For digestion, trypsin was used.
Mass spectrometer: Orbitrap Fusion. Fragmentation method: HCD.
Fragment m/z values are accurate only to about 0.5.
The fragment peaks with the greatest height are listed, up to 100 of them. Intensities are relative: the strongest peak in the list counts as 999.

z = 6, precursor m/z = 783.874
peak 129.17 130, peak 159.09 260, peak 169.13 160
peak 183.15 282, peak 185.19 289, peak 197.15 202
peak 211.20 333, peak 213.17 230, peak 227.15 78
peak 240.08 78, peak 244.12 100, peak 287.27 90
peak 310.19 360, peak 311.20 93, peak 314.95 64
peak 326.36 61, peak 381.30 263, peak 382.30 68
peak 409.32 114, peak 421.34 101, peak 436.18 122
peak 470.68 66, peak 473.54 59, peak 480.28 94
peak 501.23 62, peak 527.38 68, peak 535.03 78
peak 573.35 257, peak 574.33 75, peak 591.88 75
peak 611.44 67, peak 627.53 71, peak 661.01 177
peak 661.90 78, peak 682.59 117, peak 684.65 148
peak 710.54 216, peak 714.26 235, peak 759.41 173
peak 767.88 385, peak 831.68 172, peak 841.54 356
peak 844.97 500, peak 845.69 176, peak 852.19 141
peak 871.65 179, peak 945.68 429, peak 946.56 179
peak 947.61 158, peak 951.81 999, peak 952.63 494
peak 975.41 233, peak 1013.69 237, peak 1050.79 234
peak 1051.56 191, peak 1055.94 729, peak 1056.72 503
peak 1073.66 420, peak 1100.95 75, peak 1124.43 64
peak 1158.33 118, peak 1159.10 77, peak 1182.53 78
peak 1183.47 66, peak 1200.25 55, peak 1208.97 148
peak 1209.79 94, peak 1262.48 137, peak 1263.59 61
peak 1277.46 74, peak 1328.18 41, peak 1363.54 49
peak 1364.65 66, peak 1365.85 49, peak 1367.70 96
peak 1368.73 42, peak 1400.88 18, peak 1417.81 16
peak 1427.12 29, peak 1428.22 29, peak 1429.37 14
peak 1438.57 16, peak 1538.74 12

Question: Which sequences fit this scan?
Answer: VPLVAPEDLRDDVIENAPTTHTEEYSGEEKTWMWWHNFR
Chance of being right: 99%

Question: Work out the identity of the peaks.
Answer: 436.18 [y3]; 573.35 [y4]; 287.27 [y4++]; 759.41 [y5]; 945.68 [y6]; 473.54 [y6++]; 1262.48 [y8]; 1363.54 [y9]; 682.59 [y9++]; 1158.33 [y17++]; 1277.46 [y19++]; 1427.12 [y22++]; 951.81 [y22+++]; 975.41 [y23+++]; 197.15 [b2]; 310.19 [b3]; 409.32 [b4]; 480.28 [b5]; 661.01 [b12++]; 710.54 [b13++]; 831.68 [b15++]; 1073.66 [b20++]; 169.13 [a2]; 381.30 [a4]; 159.09 [Imm-W]; 574.33 [y4 isotope]; 946.56 [y6 isotope]; 1263.59 [y8 isotope]